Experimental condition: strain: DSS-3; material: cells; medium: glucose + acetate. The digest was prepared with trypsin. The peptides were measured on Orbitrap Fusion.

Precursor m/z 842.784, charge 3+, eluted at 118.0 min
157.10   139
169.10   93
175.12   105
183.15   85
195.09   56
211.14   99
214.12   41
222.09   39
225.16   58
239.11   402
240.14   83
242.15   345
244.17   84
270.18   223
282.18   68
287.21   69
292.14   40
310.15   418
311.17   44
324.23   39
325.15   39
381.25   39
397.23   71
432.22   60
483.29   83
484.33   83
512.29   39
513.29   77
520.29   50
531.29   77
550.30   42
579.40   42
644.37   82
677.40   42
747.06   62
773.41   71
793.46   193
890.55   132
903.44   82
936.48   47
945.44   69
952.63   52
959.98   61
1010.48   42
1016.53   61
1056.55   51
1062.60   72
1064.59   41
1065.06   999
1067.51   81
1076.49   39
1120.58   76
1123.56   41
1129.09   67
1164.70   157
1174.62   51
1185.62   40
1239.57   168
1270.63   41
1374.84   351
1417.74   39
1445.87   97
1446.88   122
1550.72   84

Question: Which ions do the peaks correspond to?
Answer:
m/z 175.12: y1+
m/z 432.22: y4+
m/z 531.29: y5+
m/z 644.37: y6+
m/z 773.41: y7+
m/z 936.48: y8+
m/z 1239.57: y11+
m/z 1550.72: y14+
m/z 903.44: y16++
m/z 959.98: y17++
m/z 1016.53: y18++
m/z 1065.06: y19++
m/z 1129.09: y20++
m/z 1185.62: y21++
m/z 157.10: b2+
m/z 270.18: b3+
m/z 1056.55: y19-NH3++
m/z 1120.58: y20-NH3++
m/z 324.23: PLI internal
m/z 579.40: PLIVR internal

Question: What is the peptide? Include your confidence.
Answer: GVLQPLIVRPVDGDMYEIVAGER (confidence 99%)